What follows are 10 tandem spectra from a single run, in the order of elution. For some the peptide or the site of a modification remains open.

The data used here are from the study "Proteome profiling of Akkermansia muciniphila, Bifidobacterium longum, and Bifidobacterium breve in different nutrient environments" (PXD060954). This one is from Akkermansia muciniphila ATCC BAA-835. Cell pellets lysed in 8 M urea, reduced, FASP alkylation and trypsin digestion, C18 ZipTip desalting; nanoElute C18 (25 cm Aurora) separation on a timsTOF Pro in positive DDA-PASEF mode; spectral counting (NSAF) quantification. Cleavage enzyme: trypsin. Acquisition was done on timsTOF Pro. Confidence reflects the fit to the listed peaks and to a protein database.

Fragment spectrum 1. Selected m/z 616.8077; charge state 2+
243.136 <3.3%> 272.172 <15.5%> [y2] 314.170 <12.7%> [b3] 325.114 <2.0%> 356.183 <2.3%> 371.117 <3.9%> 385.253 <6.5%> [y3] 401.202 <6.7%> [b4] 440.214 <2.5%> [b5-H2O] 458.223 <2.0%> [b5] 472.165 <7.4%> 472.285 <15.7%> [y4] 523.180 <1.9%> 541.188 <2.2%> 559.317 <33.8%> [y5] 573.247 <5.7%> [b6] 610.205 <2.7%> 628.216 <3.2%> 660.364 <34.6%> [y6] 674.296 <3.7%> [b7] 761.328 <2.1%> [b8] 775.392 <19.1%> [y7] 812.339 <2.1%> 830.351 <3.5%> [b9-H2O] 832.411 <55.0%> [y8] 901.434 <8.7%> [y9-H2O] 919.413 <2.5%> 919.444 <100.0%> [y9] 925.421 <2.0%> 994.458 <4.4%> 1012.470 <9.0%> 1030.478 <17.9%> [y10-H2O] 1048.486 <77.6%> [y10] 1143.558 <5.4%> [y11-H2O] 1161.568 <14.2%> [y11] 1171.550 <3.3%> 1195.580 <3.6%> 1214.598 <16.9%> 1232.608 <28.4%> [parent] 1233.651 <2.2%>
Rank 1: ALESGDTSSLPR
Reliability: secure, 99%
Not ruled out: none found
Backbone bonds with an ion: 10 of 11
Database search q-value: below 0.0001
Species: Akkermansia muciniphila

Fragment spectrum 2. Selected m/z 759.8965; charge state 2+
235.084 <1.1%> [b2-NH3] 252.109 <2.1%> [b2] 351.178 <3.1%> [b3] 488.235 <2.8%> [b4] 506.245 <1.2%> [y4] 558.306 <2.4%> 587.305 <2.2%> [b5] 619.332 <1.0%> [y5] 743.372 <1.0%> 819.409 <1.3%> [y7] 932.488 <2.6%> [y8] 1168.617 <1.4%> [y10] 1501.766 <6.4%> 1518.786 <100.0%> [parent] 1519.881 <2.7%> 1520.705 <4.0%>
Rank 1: NHVHVIAELTEEK
Reliability: probable, 90%
Not ruled out: none found
Backbone bonds with an ion: 7 of 12
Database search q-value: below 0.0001
Species: Akkermansia muciniphila

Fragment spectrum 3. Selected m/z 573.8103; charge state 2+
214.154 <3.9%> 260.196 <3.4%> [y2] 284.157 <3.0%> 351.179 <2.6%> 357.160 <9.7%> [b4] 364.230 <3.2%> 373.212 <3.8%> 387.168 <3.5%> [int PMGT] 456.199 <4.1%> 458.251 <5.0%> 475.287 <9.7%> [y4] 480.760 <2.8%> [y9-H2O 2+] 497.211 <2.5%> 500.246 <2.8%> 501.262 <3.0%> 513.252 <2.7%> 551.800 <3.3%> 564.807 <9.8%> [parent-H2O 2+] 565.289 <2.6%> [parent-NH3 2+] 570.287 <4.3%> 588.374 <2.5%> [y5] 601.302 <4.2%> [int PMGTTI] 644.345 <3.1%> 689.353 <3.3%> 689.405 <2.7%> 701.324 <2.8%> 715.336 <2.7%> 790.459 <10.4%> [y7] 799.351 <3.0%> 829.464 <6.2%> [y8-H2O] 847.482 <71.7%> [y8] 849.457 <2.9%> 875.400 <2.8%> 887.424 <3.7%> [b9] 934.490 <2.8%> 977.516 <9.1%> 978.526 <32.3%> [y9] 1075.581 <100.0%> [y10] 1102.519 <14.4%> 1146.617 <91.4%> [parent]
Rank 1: APMGTTINTIK
Reliability: secure, 99%
Not ruled out: none found
Backbone bonds with an ion: 7 of 10
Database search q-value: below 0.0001
Species: Akkermansia muciniphila

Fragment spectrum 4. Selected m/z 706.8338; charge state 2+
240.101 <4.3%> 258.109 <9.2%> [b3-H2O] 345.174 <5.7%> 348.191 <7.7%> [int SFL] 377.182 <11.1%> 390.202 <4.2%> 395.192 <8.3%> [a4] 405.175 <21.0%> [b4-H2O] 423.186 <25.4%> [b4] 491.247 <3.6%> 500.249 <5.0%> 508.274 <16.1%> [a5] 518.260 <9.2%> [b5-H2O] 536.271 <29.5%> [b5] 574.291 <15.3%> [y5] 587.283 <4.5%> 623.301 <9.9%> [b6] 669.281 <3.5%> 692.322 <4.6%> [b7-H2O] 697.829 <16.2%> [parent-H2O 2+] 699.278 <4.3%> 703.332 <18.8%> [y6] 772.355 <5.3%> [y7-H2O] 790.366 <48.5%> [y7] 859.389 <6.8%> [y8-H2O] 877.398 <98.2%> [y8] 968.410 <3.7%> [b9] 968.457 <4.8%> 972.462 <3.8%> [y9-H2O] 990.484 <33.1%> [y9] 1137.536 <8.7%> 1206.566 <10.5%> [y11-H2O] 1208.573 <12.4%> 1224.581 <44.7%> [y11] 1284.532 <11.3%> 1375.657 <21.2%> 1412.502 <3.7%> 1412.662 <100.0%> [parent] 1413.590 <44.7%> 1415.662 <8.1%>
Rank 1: TSSFLSSEENGVR
Reliability: secure, 99%
Not ruled out: none found
Backbone bonds with an ion: 7 of 12
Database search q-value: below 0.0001
Species: Akkermansia muciniphila

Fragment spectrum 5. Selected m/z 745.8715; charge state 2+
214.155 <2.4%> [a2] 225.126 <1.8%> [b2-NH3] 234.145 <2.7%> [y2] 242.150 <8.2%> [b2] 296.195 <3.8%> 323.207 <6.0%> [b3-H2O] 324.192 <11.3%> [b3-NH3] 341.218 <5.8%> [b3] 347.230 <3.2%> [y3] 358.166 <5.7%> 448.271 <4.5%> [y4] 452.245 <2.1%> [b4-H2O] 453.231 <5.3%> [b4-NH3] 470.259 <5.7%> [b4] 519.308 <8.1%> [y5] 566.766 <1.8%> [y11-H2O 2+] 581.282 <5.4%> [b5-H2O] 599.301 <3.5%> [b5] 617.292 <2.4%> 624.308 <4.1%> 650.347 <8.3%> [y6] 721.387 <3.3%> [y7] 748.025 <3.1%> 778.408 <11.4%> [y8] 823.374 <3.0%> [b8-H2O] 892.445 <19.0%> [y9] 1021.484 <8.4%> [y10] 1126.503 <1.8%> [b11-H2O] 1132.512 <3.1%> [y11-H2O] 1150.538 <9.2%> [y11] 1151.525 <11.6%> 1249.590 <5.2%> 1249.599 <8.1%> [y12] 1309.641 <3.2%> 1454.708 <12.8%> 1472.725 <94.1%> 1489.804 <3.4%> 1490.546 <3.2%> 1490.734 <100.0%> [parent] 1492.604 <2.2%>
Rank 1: QIVEENGAMATLSK
Reliability: probable, 90%
Not ruled out: none found
Backbone bonds with an ion: 11 of 13
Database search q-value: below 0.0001
Species: Akkermansia muciniphila

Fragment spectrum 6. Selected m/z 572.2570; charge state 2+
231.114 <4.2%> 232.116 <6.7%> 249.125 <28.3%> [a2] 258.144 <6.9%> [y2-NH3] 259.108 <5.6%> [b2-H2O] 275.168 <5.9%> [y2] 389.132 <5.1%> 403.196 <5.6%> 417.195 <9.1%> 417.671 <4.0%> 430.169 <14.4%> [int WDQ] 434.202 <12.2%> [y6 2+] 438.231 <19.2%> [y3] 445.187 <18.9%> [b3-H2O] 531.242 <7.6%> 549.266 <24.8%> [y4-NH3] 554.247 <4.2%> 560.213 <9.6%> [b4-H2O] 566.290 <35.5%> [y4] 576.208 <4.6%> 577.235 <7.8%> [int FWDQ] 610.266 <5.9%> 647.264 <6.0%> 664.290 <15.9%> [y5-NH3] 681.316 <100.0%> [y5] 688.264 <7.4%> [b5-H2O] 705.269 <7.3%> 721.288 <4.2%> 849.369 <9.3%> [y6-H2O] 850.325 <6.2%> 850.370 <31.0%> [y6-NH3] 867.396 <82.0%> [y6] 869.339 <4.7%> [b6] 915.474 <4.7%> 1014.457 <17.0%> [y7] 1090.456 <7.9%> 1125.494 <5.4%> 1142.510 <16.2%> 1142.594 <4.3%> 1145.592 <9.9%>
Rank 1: EFWDQYQK
Reliability: secure, 99%
Not ruled out: none found
Backbone bonds with an ion: 6 of 7
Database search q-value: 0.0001
Species: Akkermansia muciniphila

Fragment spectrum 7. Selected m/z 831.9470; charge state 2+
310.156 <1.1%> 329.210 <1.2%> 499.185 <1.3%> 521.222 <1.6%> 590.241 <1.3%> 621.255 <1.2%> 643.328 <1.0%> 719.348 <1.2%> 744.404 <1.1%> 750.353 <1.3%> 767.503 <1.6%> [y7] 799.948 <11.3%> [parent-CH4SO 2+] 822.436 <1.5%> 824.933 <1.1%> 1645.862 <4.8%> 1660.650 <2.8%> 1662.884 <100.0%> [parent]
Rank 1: KFGDTEAM(+15.99)PLLVAVR
Reliability: uncertain, 60%
Not ruled out: none found

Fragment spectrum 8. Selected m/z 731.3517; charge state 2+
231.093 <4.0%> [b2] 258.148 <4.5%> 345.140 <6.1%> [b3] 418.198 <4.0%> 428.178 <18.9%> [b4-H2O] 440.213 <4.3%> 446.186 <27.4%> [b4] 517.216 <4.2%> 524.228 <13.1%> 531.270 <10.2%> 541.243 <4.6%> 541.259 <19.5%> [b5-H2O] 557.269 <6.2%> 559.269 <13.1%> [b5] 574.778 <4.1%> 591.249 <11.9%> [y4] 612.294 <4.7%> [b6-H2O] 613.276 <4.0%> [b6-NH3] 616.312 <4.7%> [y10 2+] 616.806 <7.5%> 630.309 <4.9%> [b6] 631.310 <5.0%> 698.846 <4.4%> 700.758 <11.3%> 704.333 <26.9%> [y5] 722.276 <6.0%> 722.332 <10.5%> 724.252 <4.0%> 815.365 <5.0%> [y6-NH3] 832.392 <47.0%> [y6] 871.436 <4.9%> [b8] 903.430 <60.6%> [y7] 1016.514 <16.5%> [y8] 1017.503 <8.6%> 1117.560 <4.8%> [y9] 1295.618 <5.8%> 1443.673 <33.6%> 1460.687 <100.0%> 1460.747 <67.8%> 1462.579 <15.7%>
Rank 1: TENTLAQLDDWR
Reliability: secure, 99%
Not ruled out: none found
Backbone bonds with an ion: 7 of 11
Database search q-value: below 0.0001
Species: Akkermansia muciniphila

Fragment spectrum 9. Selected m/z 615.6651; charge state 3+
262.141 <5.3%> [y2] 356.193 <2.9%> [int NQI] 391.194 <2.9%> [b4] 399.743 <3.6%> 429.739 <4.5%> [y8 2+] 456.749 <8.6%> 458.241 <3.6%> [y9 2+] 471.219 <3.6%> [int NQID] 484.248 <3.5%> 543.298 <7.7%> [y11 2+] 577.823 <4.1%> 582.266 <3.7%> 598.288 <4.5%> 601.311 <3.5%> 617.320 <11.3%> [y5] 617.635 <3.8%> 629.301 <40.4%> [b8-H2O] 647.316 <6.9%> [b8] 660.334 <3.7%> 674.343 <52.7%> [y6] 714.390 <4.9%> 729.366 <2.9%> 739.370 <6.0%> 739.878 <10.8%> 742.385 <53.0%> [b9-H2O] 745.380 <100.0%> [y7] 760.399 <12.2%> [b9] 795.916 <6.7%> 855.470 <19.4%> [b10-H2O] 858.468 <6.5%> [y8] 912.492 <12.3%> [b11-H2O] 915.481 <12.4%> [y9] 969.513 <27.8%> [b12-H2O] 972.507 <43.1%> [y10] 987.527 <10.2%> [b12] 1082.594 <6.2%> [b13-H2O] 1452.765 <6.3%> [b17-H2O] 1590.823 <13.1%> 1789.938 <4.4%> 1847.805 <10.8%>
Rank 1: FATAAGGAILGGIAGNQIDK
Reliability: secure, 99%
Not ruled out: none found
Backbone bonds with an ion: 10 of 19
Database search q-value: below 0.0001
Species: Akkermansia muciniphila

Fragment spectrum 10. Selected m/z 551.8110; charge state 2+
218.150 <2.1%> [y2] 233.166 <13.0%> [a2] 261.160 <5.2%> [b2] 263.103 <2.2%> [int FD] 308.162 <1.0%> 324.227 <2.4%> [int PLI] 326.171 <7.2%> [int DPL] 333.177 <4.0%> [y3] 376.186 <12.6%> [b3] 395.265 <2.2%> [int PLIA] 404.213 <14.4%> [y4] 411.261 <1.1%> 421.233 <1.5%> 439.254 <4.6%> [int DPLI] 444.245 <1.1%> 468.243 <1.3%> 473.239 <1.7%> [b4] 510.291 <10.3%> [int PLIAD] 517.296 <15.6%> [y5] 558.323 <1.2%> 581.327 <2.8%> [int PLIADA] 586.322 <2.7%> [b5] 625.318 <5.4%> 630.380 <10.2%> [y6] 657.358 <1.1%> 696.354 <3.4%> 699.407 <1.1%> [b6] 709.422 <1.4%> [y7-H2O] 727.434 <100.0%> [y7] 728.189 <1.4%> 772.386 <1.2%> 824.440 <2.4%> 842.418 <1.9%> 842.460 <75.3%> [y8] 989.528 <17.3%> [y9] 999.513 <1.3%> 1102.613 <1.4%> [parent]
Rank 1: LFDPLIADAK
Reliability: secure, 99%
Not ruled out: none found
Backbone bonds with an ion: 8 of 9
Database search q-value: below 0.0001
Species: Akkermansia muciniphila